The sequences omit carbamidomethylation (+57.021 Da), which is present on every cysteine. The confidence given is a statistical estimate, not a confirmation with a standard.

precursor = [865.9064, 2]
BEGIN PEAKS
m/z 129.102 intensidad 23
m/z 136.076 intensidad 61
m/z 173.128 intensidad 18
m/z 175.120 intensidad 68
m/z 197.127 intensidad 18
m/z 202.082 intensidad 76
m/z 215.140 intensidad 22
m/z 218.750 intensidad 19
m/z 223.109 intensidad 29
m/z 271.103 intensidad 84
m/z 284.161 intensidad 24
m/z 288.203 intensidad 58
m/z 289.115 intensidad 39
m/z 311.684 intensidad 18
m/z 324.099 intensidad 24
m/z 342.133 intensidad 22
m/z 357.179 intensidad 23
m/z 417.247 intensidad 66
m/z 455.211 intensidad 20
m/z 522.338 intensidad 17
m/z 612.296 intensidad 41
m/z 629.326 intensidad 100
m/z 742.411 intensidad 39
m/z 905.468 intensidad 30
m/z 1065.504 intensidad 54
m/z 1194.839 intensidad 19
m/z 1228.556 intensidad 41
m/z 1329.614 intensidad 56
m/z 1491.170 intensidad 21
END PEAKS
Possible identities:
1) SNSLTYCYLPDEIR	almost certain, 99%
Calculated mass: 1729.7981 Da
Precursor mass error: +0.1 ppm
Share of listed intensity explained: 79%
Backbone bonds with an ion: 11 of 13
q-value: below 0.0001
Neutral mass: 1729.798 Da
Residues the ladder does not order: S1-N2, P10-D11
Assigned peaks:
* 136.076 = imm(Y)
* 175.120 = y1
* 197.127 = internal LT-18
* 202.082 = b2
* 215.140 = internal LT
* 271.103 = b3-18
* 288.203 = y2
* 289.115 = b3
* 324.099 = internal YC
* 417.247 = y3
* 455.211 = internal LPDE
* 612.296 = y5-17
* 629.326 = y5
* 742.411 = y6
* 905.468 = y7
* 1065.504 = y8
* 1228.556 = y9
* 1329.614 = y10

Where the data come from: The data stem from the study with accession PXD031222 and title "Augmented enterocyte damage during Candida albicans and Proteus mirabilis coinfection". The study covers Candida albicans and Proteus mirabilis HI4320. Experimental condition: strain: HI4320; medium: KBM cell culture medium; treatment: none (unconditioned medium); time: 5 h. Cleaved with trypsin. MS instrument: Q Exactive HF.